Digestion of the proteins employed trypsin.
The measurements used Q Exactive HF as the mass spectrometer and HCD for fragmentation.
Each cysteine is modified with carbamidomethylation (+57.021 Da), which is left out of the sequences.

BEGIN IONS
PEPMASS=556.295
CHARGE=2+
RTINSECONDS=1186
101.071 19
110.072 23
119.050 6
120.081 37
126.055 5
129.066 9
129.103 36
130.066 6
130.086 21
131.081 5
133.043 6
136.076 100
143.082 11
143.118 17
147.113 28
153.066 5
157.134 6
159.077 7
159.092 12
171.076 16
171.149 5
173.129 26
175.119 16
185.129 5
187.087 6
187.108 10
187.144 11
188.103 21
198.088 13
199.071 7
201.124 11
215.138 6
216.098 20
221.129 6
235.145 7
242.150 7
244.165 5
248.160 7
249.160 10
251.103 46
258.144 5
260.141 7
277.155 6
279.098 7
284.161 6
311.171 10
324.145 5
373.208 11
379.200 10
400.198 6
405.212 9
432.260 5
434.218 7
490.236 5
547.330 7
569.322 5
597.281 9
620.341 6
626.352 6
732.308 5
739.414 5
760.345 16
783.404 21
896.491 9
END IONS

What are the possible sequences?
NTLYLQMTK (prob. 0.99)

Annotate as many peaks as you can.
101.071 immonium Q; 129.103 y1-H2O+; 130.086 y1-NH3+; 136.076 immonium Y; 147.113 y1+; 188.103 a2+; 198.088 b2-H2O+; 199.071 b2-NH3+; 216.098 b2+; 248.160 y2+; 311.171 b3-H2O+; 379.200 y3+; 405.212 int(YLQ); 490.236 y4-NH3+; 620.341 y5+; 783.404 y6+; 896.491 y7+

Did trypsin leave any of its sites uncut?
No.